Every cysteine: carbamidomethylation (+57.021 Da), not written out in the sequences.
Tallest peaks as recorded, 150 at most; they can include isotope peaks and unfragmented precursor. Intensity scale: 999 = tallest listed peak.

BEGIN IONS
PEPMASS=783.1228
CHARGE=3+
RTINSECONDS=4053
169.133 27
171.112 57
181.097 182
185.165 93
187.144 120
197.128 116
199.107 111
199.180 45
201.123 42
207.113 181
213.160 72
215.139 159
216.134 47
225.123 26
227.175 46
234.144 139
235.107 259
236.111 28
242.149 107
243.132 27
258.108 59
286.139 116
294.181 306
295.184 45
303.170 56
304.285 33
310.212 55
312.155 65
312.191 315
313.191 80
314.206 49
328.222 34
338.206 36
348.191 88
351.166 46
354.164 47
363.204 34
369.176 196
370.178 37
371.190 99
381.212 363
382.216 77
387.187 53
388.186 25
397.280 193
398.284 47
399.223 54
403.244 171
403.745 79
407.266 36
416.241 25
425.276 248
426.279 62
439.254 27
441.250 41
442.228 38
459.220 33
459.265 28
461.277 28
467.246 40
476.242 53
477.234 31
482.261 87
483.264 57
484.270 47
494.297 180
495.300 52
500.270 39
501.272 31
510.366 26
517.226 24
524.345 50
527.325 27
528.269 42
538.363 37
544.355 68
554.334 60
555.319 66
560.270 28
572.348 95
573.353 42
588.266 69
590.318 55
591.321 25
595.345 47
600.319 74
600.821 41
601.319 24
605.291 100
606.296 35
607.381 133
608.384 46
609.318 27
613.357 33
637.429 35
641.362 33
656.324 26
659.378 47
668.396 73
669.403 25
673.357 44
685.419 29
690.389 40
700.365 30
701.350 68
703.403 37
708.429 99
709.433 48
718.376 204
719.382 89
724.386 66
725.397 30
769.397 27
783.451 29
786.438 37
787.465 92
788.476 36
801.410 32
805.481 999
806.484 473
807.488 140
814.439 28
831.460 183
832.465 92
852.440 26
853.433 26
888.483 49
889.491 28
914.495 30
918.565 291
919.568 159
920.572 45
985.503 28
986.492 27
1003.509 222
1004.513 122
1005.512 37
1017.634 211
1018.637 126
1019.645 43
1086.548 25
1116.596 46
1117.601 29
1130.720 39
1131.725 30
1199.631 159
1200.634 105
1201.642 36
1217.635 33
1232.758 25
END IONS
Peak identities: 234.144: y2; 381.212: y3; 494.297: y4; 607.381: y5; 708.429: y6; 805.481: y7; 403.244: y7++; 918.565: y8; 1017.634: y9; 1130.720: y10; 235.107: b2; 348.191: b3; 605.291: b5; 718.376: b6; 831.460: b7; 888.483: b8; 1003.509: b9; 1116.596: b10; 1217.635: b11; 216.134: y2-H2O; 363.204: y3-H2O; 787.465: y7-H2O; 459.220: b4-NH3; 588.266: b5-NH3; 700.365: b6-H2O; 701.350: b6-NH3; 814.439: b7-NH3; 985.503: b9-H2O; 1199.631: b11-H2O; 207.113: a2; 171.112: int(LG); 181.097: int(PT-H2O); 185.165: int(LV-CO); 187.144: int(IT-CO); 197.128: int(IT-H2O); 199.107: int(PT); 199.180: int(LL-CO); 213.160: int(LV); 215.139: int(IT); 225.123: int(EL-H2O); 227.175: int(LL); 242.149: int(LQ); 243.132: int(EL); 258.108: int(QE); 286.139: int(LGD); 294.181: int(IPT-H2O); 310.212: int(VIP); 312.191: int(IPT); 314.206: int(TLV); 328.222: int(ITL); 371.190: int(LQE); 387.187: int(GDIT); 399.223: int(LLGD); 425.276: int(IPTL); 442.228: int(ALQE); 461.277: int(LIFS); 659.378: int(PTLIFS); 236.111: b2 isotope; 295.184: int(IPT-H2O) isotope; 313.191: int(IPT) isotope; 382.216: y3 isotope; 388.186: int(GDIT) isotope; 403.745: y7++ isotope; 426.279: int(IPTL) isotope; 495.300: y4 isotope; 606.296: b5 isotope; 608.384: y5 isotope; 709.433: y6 isotope; 719.382: b6 isotope; 788.476: y7-H2O isotope; 806.484: y7 isotope; 807.488: y7 2nd isotope; 832.465: b7 isotope; 889.491: b8 isotope; 919.568: y8 isotope; 920.572: y8 2nd isotope; 1004.513: b9 isotope; 1005.512: b9 2nd isotope; 1018.637: y9 isotope; 1019.645: y9 2nd isotope; 1117.601: b10 isotope; 1131.725: y10 isotope; 1200.634: b11-H2O isotope; 1201.642: b11-H2O 2nd isotope
Peptide call: YALQELLGDITLVIPTLIFSK
P(correct): 99%
Runners-up: nothing close
Elemental formula: C112H183N23O31
Calculated mass: 2346.3450 Da
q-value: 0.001
Precursor neutral mass: 2346.347 Da
Order not shown by the fragments: Y1-A2, Q4-E5, S20-K21

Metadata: The proteins underwent trypsin digestion. Fragmentation: HCD.